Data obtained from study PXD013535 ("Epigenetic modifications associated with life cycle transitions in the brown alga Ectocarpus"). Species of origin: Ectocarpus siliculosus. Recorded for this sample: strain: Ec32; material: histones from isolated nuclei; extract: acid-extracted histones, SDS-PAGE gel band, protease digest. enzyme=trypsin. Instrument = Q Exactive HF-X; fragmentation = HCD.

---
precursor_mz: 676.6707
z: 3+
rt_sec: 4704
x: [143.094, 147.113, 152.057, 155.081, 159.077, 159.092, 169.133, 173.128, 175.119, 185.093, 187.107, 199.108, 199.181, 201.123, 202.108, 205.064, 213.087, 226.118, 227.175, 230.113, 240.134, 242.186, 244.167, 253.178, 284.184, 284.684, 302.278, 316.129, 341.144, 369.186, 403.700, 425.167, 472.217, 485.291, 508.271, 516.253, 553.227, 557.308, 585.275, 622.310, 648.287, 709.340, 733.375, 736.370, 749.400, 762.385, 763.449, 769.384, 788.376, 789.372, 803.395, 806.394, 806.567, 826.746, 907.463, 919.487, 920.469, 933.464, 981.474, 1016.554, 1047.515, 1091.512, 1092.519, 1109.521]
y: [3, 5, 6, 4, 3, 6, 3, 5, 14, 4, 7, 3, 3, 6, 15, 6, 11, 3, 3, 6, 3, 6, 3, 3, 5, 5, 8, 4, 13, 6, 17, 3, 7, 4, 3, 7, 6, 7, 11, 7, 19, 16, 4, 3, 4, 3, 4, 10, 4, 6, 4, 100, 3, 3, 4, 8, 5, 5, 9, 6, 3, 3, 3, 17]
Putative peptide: IKWEPDPDQLPSNWFR
Estimated probability: 99%
Precursor error: +0.1 ppm
Matched intensity: 56%
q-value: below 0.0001
Species: Ectocarpus siliculosus
Measured neutral mass: 2026.990 Da
Stretches of unproven order: I1-K2, W3-E4, P5-D6, P7-D8, W14-F15
Annotated peaks: 175.119 y1; 508.271 y3; 622.310 y4; 709.340 y5; 806.394 y6; 403.700 y6^2+; 919.487 y7; 242.186 b2; 557.308 b4; 769.384 b6; 981.474 b8; 1109.521 b9; 788.376 y6-H2O; 789.372 y6-NH3; 1091.512 b9-H2O; 185.093 internal PS; 213.087 internal PD; 316.129 internal WE; 341.144 internal PDQ; 425.167 internal PDPD; 553.227 internal PDPDQ; 159.092 Imm-W; 1092.519 b9-H2O M+1